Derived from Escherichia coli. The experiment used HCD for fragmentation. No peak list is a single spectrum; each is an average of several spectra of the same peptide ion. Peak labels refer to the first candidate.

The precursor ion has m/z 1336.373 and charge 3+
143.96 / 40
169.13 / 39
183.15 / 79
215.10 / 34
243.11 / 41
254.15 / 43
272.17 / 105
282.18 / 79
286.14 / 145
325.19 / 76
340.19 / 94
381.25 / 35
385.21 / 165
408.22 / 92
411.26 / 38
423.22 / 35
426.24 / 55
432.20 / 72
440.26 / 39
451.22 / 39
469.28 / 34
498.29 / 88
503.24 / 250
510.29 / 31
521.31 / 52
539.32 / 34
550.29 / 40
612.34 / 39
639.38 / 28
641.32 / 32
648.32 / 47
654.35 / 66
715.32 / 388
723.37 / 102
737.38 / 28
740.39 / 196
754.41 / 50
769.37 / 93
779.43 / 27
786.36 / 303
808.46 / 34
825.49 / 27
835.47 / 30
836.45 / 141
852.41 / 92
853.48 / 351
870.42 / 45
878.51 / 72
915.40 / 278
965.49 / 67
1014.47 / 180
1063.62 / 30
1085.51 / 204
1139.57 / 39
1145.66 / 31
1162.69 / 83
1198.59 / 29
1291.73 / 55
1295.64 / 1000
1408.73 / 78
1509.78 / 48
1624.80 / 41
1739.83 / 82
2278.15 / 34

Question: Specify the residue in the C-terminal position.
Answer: Arginine (R)

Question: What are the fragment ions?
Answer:
272.17	y2 +PR
432.20	y3 +C[Carbamidomethyl]
503.24	y4 +A
715.32	y6 +PD
786.36	y7 +A
915.40	y8 +E
1014.47	y9 +V
1085.51	y10 +A
1198.59	y11 +I
1295.64	y12 +P
648.32	y12 2+
1408.73	y13 +L
1509.78	y14 +T
1624.80	y15 +D
1739.83	y16 +D
870.42	y16 2+
2278.15	y22
1139.57	y22 2+
215.10	b2 +DV
286.14	b3 +A
385.21	b4 +V
498.29	b5 +L
612.34	b6 +N
740.39	b7 +Q
853.48	b8 +L
1063.62	b10 +PL
1162.69	b11 +V
1291.73	b12 +E
723.37	b7-NH3
835.47	b8-H2O
836.45	b8-NH3
1145.66	b11-NH3
825.49	a8
243.11	internal NQ
254.15	internal PVG
282.18	internal PIA
325.19	internal PVGA
340.19	internal PEI
381.25	internal PIAV
426.24	internal PVGAT
469.28	internal LNQL
510.29	internal PIAVE
539.32	internal PVGATI

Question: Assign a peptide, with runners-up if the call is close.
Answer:
1) DVAVLNQLPLVEPEIVPVGATIDDTLPIAVEAPDAC[Carbamidomethyl]PR: 0.99

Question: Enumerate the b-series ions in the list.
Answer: b2, b3, b4, b5, b6, b7, b8, b10, b11 and b12.

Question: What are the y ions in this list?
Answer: y2, y3, y4, y6, y7, y8, y9, y10, y11, y12, y13, y14, y15, y16 and y22.